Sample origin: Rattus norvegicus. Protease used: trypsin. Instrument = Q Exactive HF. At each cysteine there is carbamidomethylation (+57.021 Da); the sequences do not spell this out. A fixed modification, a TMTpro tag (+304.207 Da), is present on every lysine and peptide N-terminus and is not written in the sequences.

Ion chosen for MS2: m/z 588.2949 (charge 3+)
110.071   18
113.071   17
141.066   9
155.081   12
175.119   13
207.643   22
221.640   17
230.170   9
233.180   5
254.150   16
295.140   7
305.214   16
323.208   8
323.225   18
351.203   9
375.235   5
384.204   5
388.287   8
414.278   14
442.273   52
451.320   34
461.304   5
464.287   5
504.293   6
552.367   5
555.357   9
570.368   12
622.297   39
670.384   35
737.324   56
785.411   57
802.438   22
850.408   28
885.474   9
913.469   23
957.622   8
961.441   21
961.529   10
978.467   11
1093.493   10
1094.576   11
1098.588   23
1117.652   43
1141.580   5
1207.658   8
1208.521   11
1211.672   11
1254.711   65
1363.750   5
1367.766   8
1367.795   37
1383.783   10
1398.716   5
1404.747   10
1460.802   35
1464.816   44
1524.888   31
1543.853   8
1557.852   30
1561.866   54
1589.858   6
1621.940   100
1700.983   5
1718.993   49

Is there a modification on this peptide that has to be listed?
None.

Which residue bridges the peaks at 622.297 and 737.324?
The match is aspartate (D): gap 115.027, residue mass 115.027.

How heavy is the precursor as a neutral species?
Take the m/z, subtract 1.00728, multiply what remains by 3, and you get 1761.863 Da.

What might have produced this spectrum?
HLDDQLDCSSLR (confident)

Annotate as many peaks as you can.
785.411: b4, 737.324: y6, 442.273: b1, 622.297: y5, 670.384: b3, 850.408: y7, 913.469: b5, 961.441: y8-NH3, 110.071: imm(H), 221.640: b1++, 305.214: tag ion, 414.278: a1, 175.119: y1, 978.467: y8, 1208.521: y10, 1093.493: y9, 555.357: b2, 885.474: a5, 375.235: y3, 384.204: b4-H2O++, 1141.580: b7

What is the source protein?
Trafficking protein particle complex subunit 10 (Trappc10, F1MAQ4), residues 1194 to 1205; the same sequence is also encoded elsewhere (other genes: 1).